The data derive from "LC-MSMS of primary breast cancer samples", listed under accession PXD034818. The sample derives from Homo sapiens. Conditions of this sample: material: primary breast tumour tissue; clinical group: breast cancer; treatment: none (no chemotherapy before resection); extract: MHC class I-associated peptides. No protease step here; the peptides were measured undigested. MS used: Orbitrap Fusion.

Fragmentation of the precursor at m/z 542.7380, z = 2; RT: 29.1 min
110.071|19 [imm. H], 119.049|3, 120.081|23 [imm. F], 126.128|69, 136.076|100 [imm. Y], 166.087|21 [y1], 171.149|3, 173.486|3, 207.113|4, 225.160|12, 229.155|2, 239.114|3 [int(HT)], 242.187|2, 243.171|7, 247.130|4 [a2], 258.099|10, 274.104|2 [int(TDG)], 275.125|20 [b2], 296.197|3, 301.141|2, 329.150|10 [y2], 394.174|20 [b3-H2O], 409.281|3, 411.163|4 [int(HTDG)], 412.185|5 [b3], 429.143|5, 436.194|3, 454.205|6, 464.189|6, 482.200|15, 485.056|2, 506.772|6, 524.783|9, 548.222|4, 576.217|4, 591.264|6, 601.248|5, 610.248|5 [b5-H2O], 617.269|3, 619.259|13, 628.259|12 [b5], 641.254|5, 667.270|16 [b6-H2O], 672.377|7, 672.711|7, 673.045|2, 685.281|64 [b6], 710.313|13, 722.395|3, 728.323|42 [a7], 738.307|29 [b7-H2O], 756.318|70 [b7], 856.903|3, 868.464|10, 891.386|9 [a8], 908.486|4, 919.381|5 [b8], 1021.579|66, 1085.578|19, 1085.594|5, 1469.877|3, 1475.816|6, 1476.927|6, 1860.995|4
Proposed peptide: HHHTDGAYF (prob. 99%)
Precursor neutral mass: 1083.461 Da